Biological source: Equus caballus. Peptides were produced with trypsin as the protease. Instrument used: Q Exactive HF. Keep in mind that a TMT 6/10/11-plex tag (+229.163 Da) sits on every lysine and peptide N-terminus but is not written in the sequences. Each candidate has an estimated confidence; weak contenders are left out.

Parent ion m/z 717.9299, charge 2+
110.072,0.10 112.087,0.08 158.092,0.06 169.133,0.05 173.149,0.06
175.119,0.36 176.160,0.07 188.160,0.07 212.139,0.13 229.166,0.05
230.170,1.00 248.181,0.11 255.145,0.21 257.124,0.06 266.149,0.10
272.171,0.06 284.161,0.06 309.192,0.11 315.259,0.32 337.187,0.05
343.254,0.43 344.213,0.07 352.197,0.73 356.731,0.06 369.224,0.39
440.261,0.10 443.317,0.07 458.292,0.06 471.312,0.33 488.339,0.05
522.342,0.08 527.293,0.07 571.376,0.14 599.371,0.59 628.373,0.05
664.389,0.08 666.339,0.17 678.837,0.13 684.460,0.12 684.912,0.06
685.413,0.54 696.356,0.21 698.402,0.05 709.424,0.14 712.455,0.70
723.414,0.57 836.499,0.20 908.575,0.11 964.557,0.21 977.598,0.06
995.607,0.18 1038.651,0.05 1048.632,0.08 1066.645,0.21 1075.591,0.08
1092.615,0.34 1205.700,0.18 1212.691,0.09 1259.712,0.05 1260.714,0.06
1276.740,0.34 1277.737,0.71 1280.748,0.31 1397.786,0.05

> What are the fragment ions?
m/z 175.119: y(1)
m/z 272.171: y(2)
m/z 369.224: y(3)
m/z 440.261: y(4)
m/z 527.293: y(5)
m/z 723.414: y(7)
m/z 836.499: y(8)
m/z 964.557: y(9)
m/z 1092.615: y(10)
m/z 343.254: b(1)
m/z 471.312: b(2)
m/z 599.371: b(3)
m/z 712.455: b(4)
m/z 908.575: b(6)
m/z 995.607: b(7)
m/z 1066.645: b(8)
m/z 158.092: y(1)-NH3
m/z 255.145: y(2)-NH3
m/z 352.197: y(3)-NH3
m/z 1075.591: y(10)-NH3
m/z 977.598: b(7)-H2O
m/z 1048.632: b(8)-H2O
m/z 315.259: a(1)
m/z 443.317: a(2)
m/z 571.376: a(3)
m/z 684.460: a(4)
m/z 1038.651: a(8)
m/z 709.424: parent-NH3^2
m/z 257.124: internal QQ
m/z 266.149: internal APP
m/z 284.161: internal PVS
m/z 112.087: immonium R-NH3
m/z 230.170: whole tag

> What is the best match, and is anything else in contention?
LQQLPVSAPPR
Probability: 0.99
Competing matches: none in contention

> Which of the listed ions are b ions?
b1, b2, b3, b4, b6, b7 and b8.

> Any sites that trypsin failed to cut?
It has none.